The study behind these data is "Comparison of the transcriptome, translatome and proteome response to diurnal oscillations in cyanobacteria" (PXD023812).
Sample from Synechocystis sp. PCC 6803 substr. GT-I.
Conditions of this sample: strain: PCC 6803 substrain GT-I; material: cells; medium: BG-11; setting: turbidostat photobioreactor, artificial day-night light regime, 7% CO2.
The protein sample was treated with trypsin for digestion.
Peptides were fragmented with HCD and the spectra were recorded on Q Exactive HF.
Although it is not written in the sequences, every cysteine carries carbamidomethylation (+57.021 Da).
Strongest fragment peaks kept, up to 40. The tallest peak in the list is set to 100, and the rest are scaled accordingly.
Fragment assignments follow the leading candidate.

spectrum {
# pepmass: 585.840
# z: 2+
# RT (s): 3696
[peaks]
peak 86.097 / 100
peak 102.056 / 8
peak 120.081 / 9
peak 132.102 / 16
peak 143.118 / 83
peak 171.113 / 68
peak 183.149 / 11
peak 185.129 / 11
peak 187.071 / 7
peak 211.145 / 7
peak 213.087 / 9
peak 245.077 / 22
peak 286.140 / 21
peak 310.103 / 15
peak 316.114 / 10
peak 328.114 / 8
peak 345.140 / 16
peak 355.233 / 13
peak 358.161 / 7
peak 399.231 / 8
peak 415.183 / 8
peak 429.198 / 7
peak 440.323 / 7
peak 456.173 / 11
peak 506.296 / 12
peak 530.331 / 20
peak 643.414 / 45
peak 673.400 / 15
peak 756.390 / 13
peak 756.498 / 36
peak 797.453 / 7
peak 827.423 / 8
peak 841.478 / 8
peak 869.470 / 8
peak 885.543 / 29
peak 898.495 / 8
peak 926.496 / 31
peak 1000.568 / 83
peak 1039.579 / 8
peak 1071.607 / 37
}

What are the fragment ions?
y1 (132.102), y4 (530.331), y5 (643.414), y6 (756.498), y7 (885.543), y8 (1000.568), y9 (1071.607), b2 (171.113), b3 (286.140), b4 (415.183), b7 (797.453), b7^2 (399.231), b8 (926.496), b9 (1039.579), a2 (143.118), a8 (898.495), int. AD (187.071), int. DE (245.077), int. ADE (316.114), int. DEL (358.161), int. ADEL (429.198), imm. L/I (86.097), imm. E (102.056)

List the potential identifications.
VADELLRELL, probability 0.99